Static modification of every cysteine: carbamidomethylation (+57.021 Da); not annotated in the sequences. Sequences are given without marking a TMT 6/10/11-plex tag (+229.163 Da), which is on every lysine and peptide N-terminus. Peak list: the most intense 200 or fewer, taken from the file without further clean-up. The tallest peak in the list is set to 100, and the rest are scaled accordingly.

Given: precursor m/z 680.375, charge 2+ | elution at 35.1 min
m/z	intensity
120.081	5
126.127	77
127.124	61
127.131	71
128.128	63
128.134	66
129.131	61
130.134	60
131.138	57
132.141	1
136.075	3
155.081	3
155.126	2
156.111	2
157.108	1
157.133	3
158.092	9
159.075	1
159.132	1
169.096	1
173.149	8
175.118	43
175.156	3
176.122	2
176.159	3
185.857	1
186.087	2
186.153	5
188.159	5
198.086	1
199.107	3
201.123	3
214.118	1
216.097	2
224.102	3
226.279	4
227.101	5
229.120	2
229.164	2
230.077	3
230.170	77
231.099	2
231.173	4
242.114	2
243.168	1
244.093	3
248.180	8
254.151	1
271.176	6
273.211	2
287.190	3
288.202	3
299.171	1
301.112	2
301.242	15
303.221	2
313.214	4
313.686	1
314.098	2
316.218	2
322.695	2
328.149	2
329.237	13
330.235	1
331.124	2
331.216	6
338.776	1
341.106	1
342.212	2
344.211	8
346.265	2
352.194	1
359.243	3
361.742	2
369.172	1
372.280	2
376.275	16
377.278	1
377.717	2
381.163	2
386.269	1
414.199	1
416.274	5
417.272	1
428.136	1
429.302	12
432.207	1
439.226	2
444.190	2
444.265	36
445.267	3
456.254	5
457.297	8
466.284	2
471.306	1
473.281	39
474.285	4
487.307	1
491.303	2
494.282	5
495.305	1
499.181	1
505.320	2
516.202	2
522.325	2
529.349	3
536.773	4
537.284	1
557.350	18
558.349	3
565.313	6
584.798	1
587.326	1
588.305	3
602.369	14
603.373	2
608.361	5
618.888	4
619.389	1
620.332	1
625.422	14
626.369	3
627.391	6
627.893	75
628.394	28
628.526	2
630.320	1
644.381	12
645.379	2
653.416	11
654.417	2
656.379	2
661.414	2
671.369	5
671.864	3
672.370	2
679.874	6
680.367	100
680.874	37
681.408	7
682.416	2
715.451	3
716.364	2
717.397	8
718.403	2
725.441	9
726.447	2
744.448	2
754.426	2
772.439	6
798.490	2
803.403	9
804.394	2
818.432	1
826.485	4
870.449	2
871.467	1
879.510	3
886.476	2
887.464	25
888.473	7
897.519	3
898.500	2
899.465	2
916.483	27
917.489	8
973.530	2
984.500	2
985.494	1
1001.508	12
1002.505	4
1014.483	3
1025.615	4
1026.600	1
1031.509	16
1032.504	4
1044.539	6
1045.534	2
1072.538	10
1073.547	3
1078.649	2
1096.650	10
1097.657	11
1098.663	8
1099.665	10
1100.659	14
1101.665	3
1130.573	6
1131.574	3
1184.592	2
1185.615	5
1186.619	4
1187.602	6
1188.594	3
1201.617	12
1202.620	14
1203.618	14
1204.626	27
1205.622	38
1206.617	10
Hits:
* VDISQDNALR: firm, 99%
Formula: C54[13C]4H99N16[15N]O20 | Intensity explained: 55% | Backbone bonds with an ion: 9 of 9 | Precursor neutral mass: 1358.735 Da | Specificity: one end was not made by the enzyme
Explained peaks: y1 (175.12), y2 (288.20), y3 (359.24), y4 (473.28), y5 (588.31), y6 (716.36), y7 (803.40), y8 (916.48), y9 (1031.51), b1 (329.24), b2 (444.27), b3 (557.35), b4 (644.38), b5 (772.44), b6 (887.46), b7 (1001.51), b8 (1072.54), y1-H2O (157.11), y1-NH3 (158.09), y2-NH3 (271.18), y3-NH3 (342.21), y4-NH3 (456.25), y8-NH3 (899.47), y9-NH3 (1014.48), b4-H2O (626.37), b5-H2O (754.43), a1 (301.24), a2 (416.27), a3 (529.35), a5 (744.45), parent-H2O^2+ (671.37), NAL internal (299.17), DNA internal (301.11), SQD internal (331.12), DNAL internal (414.20), whole tag (230.17), tag reporter (126.13), tag reporter (127.12), tag reporter (127.13), tag reporter (128.13), tag reporter (128.13), tag reporter (129.13), tag reporter (130.13), tag reporter (131.14), tag reporter isotope (132.14), y1 isotope (176.12), whole tag isotope (231.17), b2 isotope (445.27), y4 isotope (474.29), b3 isotope (558.35), b4 isotope (645.38), b6 isotope (888.47), y8 isotope (917.49), b7 isotope (1002.51), y9 isotope (1032.50), b8 isotope (1073.55)

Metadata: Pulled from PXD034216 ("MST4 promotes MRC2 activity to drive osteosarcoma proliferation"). Sample organism: Homo sapiens. Sample details: strain: SaOS-2; material: osteosarcoma cells; tmt mix: MST4 overexpression and empty vector control, three replicates each. The proteins underwent trypsin digestion. Instrument: Orbitrap Fusion (fragmentation by HCD).